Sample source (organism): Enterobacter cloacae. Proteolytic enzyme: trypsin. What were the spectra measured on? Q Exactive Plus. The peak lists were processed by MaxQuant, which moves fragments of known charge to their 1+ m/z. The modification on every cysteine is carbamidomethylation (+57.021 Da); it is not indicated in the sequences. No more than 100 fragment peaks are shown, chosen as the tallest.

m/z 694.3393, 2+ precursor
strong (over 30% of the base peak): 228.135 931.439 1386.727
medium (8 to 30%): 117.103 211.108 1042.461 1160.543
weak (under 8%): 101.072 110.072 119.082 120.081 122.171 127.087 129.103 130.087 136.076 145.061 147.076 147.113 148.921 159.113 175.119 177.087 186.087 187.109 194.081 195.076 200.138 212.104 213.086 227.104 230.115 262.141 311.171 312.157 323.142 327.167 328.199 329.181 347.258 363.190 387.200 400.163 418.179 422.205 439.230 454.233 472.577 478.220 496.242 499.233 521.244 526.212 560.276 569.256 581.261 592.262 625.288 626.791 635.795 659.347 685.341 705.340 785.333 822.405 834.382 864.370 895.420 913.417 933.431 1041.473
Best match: VQTQPEINDTDK
Estimated confidence: near certain
Modifications: none
Calculated monoisotopic mass: 1386.6627 Da
Precursor mass error: +1.0 ppm
Matched intensity: 65%
Cleavages seen: 10 of 11
Measured neutral mass: 1386.664 Da
Order not shown by the fragments: V1-Q2
Identified fragments: 147.113 = y1, 262.141 = y2, 363.190 = y3, 478.220 = y4, 592.262 = y5, 705.340 = y6, 834.382 = y7, 931.439 = y8, 1160.543 = y10, 228.135 = b2, 329.181 = b3, 129.103 = y1-18, 130.087 = y1-17, 913.417 = y8-18, 1041.473 = y9-18, 1042.461 = y9-17, 521.244 = y9-18^2, 635.795 = y11-18^2, 211.108 = b2-17, 311.171 = b3-18, 312.157 = b3-17, 439.230 = b4-18, 200.138 = a2, 685.341 = parent-18^2, 212.104 = internal-QT-18, 227.104 = internal-PE, 230.115 = internal-QT, 327.167 = internal-TQP, 454.233 = internal-PEIN, 569.256 = internal-PEIND, 101.072 = imm(Q)